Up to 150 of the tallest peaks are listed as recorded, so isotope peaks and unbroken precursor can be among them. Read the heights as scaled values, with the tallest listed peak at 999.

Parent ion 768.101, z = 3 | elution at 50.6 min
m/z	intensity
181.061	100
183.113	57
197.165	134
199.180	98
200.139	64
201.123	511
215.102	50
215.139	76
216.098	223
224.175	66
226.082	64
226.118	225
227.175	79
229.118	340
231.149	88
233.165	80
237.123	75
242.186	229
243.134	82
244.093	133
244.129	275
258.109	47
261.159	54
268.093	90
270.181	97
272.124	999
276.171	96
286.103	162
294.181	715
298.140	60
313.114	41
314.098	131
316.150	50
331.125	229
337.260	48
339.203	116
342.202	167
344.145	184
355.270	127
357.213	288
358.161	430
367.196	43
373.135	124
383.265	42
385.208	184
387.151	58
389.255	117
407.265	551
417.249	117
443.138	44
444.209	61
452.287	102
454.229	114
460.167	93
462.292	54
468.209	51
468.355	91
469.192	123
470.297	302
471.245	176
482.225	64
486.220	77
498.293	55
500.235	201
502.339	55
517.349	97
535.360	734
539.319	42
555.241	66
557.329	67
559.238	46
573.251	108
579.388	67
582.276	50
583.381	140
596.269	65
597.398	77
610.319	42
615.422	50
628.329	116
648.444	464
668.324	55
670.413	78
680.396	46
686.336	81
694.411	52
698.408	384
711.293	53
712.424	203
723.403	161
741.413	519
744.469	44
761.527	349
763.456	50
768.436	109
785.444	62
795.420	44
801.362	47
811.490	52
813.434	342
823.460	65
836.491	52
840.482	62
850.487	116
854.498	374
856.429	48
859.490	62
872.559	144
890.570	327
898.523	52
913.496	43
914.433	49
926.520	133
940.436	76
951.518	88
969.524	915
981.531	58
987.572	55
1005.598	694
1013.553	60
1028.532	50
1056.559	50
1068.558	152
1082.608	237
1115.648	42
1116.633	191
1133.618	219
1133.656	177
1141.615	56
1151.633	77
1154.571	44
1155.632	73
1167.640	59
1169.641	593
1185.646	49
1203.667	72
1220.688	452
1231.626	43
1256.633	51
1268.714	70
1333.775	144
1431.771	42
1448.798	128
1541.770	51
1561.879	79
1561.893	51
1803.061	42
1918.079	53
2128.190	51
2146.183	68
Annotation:
y2	294.181
y3	407.265
y4	535.360
y5	648.444
y6	761.527
y7	890.570
y8	1005.598
y9	1133.656
y10	1220.688
y11	1333.775
y12	1448.798
y13	1561.879
y15	1803.061
y16	1918.079
y18	2146.183
b3	272.124
b4	385.208
b5	500.235
b6	628.329
b7	741.413
b8	854.498
b9	969.524
b10	1082.608
b11	1169.641
b14	1541.770
y2-H2O	276.171
y3-H2O	389.255
y4-H2O	517.349
y7-H2O	872.559
y9-H2O	1115.648
y9-NH3	1116.633
y10-NH3	1203.667
y12-NH3	1431.771
y18-H2O	2128.190
b4-H2O	367.196
b5-H2O	482.225
b6-H2O	610.319
b7-H2O	723.403
b8-H2O	836.491
b9-H2O	951.518
b11-H2O	1151.633
a3	244.129
a4	357.213
internal LS-H2O	183.113
internal LL-CO	199.180
internal LS	201.123
internal VD	215.102
internal EL-CO	215.139
internal SQ	216.098
internal LL	227.175
internal DL	229.118
internal LF-CO	233.165
internal KL	242.186
internal EL	243.134
internal QD	244.093
internal LF	261.159
internal DLS-H2O	298.140
internal SQD-H2O	313.114
internal DLS	316.150
internal SQD	331.125
internal LLD	342.202
internal DLD	344.145
internal KLL	355.270
internal DEL	358.161
internal QDE	373.135
internal DLSQ	444.209
internal SQDE	460.167
internal LIKL	468.355
internal LDKL	470.297
internal DELI	471.245
internal QDEL	486.220
internal IKLF	502.339
Candidate peptides: {"GVDLDKLLDLSQDELIKLFK": 0.99}
PTMs: none
Molecular formula: C105H176N24O33
Share of listed intensity explained: 70%
Bond coverage: 17 of 19
Protein: 40S ribosomal protein S19 (PF3D7_1317800, C0H5C2)
Location: 19-38
Residues whose order the peaks leave open: G1-V2, F19-K20

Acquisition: Derived from Plasmodium falciparum 3D7. The sample: strain: 3D7; genotype: PfMed31 HA-tagged; treatment: bait: PfMed31-HA. Peptides were produced with trypsin as the protease. Recorded on Q Exactive.